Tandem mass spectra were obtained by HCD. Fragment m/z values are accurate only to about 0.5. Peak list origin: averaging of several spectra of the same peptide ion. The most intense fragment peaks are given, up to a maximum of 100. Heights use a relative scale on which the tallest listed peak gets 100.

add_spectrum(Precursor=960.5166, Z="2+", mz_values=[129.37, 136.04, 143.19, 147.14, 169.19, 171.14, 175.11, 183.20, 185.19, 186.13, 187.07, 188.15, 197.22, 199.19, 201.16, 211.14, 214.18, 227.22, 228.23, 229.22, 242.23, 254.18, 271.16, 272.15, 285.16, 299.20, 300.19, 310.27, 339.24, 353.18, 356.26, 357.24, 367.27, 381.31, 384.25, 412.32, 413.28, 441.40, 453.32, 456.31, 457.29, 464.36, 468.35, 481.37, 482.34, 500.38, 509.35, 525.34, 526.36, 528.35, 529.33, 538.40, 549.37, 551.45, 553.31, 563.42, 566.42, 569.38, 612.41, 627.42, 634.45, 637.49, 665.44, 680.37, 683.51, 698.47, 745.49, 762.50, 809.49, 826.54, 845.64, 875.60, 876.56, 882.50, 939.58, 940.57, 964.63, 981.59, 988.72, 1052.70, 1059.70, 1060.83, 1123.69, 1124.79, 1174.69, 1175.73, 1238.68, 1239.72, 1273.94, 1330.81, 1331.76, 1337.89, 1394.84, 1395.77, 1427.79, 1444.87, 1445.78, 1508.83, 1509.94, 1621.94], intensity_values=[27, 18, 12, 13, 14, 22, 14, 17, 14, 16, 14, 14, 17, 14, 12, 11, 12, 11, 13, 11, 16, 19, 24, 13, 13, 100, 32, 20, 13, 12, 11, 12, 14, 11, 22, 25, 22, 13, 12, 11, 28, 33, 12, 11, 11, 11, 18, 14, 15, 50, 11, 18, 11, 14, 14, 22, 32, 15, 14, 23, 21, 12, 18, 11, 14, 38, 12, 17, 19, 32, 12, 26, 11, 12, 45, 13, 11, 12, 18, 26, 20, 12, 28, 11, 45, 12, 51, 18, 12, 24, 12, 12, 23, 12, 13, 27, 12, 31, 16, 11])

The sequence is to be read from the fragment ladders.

A neutral mass of 1919.019 Da follows from the precursor at m/z 960.5166 with charge 2+.

y fragments, read from the C-terminus, starting with one water and one proton (19.018):
y1 147.14: +128.12 = K/Q
y2 310.27: +163.13 = Y
y3 457.29: +147.02 = a gap consistent with F, or M(+15.99)
y4 528.35: +71.06 = A
y5 627.42: +99.07 = V
y6 698.47: +71.05 = A
y7 826.54: +128.07 = K/Q
y8 939.58: +113.04 = L/I
y9 1052.70: +113.12 = L/I
y10 1123.69: +70.99 = A
y11 1238.68: +114.99 = D
y12 1337.89: +99.21 = V
y13 1394.84: +56.95 = G
y14 1508.83: +113.99 = N
y15 1621.94: +113.11 = L/I
Difference between MH+ and the last y ion: 298.09 = an open gap

Series: b; read from: N-terminus; start: a proton (1.007):
b2 171.14: +170.13 = maybe A + V, or G + L/I; order not shown
b3 299.20: +128.06 = K/Q
b4 412.32: +113.12 = L/I
b5 526.36: +114.04 = N
b 981.59: +455.23 = an open gap

What the steps support is <gap 170.13>(K/Q)LNGVDALL(K/Q)AVA<gap 147.02>Y(K/Q); they leave the rest open. Each L may be isoleucine.

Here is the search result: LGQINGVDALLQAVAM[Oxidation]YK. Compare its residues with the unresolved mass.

Gap 170.13 -> LG (170.106)
Gap 147.02 -> M[Oxidation] (147.035)
Whole peptide: calculated 1919.019 Da, measured 1919.019.

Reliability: 0.99
Assignments: 147.14 y1+, 310.27 y2+, 457.29 y3+, 528.35 y4+, 627.42 y5+, 698.47 y6+, 826.54 y7+, 939.58 y8+, 1052.70 y9+, 1123.69 y10+, 1238.68 y11+, 1337.89 y12+, 1394.84 y13+, 1508.83 y14+, 1621.94 y15+, 875.60 y16++, 171.14 b2+, 299.20 b3+, 412.32 b4+, 526.36 b5+, 981.59 b10+, 680.37 y6-H2O+, 809.49 y7-NH3+, 509.35 b5-NH3+, 566.42 b6-NH3+, 665.44 b7-NH3+, 964.63 b10-NH3+, 143.19 a2+, 271.16 a3+, 384.25 a4+, 136.04 Y immonium, 529.33 y4+ isotope, 940.57 y8+ isotope, 1124.79 y10+ isotope, 1239.72 y11+ isotope, 1395.77 y13+ isotope, 1509.94 y14+ isotope